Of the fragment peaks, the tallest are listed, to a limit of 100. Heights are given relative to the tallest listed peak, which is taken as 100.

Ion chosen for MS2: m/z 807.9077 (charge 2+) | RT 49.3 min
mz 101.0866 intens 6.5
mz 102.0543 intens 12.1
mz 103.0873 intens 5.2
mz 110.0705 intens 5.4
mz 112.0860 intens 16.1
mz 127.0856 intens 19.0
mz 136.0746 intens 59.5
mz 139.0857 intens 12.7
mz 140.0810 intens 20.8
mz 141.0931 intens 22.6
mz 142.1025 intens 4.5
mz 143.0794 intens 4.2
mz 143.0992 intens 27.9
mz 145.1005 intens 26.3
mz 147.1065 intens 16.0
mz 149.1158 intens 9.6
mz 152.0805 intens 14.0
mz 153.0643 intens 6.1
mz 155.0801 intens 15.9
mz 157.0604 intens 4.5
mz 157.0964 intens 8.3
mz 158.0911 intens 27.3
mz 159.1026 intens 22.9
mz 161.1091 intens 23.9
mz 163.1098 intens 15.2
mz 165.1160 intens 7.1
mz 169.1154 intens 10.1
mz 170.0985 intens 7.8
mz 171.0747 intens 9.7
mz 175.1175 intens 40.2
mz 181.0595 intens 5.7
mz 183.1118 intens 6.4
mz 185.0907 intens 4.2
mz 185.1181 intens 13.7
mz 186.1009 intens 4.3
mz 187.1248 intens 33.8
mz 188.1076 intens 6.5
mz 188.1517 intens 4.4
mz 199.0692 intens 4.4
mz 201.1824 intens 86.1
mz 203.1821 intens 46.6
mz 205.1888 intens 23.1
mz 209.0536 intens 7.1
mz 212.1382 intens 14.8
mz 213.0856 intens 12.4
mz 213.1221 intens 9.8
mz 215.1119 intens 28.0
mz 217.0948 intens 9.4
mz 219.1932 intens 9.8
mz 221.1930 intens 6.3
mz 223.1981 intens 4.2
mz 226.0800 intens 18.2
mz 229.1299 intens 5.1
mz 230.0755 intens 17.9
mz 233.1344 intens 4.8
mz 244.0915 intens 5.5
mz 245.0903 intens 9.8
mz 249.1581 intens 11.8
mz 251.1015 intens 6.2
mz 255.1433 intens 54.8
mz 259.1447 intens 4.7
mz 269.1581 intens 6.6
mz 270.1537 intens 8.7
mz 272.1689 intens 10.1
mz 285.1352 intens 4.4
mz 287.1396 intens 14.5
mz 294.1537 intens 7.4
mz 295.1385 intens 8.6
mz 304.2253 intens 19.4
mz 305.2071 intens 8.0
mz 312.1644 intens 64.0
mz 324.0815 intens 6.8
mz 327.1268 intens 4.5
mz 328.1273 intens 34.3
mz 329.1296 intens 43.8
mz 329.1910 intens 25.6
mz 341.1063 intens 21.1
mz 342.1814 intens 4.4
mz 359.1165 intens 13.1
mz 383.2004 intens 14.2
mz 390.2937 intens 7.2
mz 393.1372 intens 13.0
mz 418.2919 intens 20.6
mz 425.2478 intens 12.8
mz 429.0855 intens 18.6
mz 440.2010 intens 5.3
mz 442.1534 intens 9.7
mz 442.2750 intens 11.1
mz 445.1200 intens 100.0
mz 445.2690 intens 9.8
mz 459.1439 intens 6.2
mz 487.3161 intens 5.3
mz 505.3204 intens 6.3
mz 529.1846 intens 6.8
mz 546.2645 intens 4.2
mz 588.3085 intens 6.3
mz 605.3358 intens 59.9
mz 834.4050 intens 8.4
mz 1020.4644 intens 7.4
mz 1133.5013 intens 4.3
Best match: [+304.2054]-ISM[+15.9949]ENDYLGPR, 0.99
Chemical formula: C62[13C]7H111N18[15N]O23S
Calculated monoisotopic mass: 1613.8026 Da
Error: -1.1 ppm
Share of listed intensity explained: 32%
Bonds covered: 8 of 10
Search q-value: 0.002
Interpreted peaks: 102.0543 -> E immonium; 112.0860 -> R-NH3 immonium; 136.0746 -> Y immonium; 158.0911 -> y1-NH3; 175.1175 -> y1; 255.1433 -> y2-NH3; 272.1689 -> y2; 305.2071 -> tag ion; 312.1644 -> y3-NH3; 329.1910 -> y3; 341.1063 -> internal-END-H2O; 359.1165 -> internal-END; 390.2937 -> a1; 393.1372 -> internal-NDY; 418.2919 -> b1; 425.2478 -> y4-NH3; 442.2750 -> y4; 487.3161 -> b2-H2O; 505.3204 -> b2; 588.3085 -> y5-NH3; 605.3358 -> y5; 834.4050 -> y7; 1133.5013 -> y10-CH4SO

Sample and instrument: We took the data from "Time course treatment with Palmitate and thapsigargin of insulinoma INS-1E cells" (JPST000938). Sample source (organism): Rattus rattus. Sample details: material: INS-1E insulinoma cells; strain: INS-1E. The proteins were cleaved with trypsin. The fragmentation method was HCD, and the measurements were made on LTQ Orbitrap Velos.